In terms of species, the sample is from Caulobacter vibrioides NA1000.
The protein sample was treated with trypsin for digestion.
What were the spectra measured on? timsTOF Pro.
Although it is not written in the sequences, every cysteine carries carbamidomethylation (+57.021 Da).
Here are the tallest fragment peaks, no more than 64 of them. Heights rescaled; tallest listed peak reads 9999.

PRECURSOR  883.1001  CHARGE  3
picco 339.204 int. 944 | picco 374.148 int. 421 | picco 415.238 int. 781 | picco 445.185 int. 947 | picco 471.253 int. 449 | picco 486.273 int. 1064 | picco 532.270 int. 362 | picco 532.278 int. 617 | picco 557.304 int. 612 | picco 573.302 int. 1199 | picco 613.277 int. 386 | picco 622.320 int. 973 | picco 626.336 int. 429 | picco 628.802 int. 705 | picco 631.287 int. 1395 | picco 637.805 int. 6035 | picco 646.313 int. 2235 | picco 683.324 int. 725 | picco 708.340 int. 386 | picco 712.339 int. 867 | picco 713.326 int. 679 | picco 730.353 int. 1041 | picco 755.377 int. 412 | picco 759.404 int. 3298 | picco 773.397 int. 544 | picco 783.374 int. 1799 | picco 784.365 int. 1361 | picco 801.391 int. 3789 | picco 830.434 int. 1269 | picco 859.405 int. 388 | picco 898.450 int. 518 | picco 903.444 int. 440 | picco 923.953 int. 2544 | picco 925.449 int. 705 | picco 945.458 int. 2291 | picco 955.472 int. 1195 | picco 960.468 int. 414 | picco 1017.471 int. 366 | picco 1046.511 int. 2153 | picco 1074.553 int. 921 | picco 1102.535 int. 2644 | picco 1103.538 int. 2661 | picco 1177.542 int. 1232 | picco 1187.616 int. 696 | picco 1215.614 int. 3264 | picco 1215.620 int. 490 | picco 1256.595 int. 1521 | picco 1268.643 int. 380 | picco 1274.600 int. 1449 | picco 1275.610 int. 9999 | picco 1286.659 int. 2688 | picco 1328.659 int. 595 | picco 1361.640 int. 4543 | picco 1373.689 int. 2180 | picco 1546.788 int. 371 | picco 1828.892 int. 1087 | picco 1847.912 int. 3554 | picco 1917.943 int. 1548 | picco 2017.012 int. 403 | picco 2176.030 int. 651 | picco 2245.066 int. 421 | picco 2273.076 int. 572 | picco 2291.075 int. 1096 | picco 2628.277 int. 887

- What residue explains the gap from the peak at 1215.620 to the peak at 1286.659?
  Gap 71.039: alanine (A), residue mass 71.037.

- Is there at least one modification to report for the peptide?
  None to report.

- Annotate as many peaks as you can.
  b(4)-H2O+ 339.204, internal-VNC 374.148, internal-NCVA 445.185, b(5)+ 471.253, internal-PGFIA 486.273, y(4)+ 532.270, internal-PGFIAS 573.302, b(6)-H2O+ 613.277, y(11)-H2O++ 628.802, b(6)+ 631.287, y(11)++ 637.805, y(5)+ 646.313, y(13)-NH3++ 708.340, b(7)-H2O+ 712.339, b(7)-NH3+ 713.326, b(7)+ 730.353, y(6)+ 759.404, y(14)++ 773.397, b(8)-H2O+ 783.374, b(8)-NH3+ 784.365, b(8)+ 801.391, y(7)+ 830.434, b(9)+ 898.450, y(17)++ 923.953, y(8)+ 945.458, b(10)+ 955.472, y(9)+ 1046.511, b(11)+ 1102.535, b(11)+ iso1 1103.538, y(10)+ 1177.542, a(12)+ 1187.616, b(12)+ 1215.620, y(11)-H2O+ 1256.595, b(13)-H2O+ 1268.643, y(11)+ 1274.600, b(13)+ 1286.659, y(12)+ 1361.640, b(14)+ 1373.689, y(17)-H2O+ 1828.892, y(18)+ 1917.943, y(19)+ 2017.012, b(22)+ 2245.066, y(21)-H2O+ 2273.076, y(21)+ 2291.075

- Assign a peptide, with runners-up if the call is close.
  1. GVTVNCVAPGFIASPMTDALNEQQK - 99%

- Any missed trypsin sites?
  Missed cleavages: none.

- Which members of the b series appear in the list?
  b5, b6, b7, b8, b9, b10, b11, b12, b13, b14 and b22.